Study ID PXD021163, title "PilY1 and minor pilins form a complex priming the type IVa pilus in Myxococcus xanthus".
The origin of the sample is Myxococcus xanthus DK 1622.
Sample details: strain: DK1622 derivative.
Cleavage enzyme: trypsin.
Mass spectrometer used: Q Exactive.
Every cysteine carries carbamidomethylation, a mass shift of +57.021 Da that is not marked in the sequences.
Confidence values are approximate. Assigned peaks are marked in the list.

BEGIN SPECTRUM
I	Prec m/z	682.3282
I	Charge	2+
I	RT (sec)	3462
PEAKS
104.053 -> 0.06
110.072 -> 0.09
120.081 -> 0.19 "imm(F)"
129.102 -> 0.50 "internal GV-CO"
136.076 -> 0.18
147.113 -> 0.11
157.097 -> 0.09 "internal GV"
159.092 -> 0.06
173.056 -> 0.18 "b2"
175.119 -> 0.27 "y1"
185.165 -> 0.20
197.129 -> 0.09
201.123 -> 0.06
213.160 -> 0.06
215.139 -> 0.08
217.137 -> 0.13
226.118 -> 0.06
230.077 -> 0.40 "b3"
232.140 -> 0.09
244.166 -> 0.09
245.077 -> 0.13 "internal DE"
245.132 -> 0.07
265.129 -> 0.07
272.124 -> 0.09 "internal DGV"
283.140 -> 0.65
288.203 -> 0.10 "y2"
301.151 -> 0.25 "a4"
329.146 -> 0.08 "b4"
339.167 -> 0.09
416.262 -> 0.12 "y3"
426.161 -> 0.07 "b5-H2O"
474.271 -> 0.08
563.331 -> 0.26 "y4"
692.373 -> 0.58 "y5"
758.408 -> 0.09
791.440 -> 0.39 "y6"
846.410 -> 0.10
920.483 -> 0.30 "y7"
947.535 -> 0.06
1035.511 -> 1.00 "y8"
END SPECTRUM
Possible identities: {"GDGVDEVEFQLR": "high"}
Modifications: none | Monoisotopic mass: 1362.6416 Da | Precursor mass error: +0.2 ppm | Share of listed intensity explained: 66% | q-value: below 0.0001 | Protein: Amphi-Trp domain-containing protein (MXAN_2736, Q1D8S0) | Location: 63-74 | Organism: Myxococcus xanthus | Neutral mass: 1362.642 Da | Residues the ladder does not order: G1-D2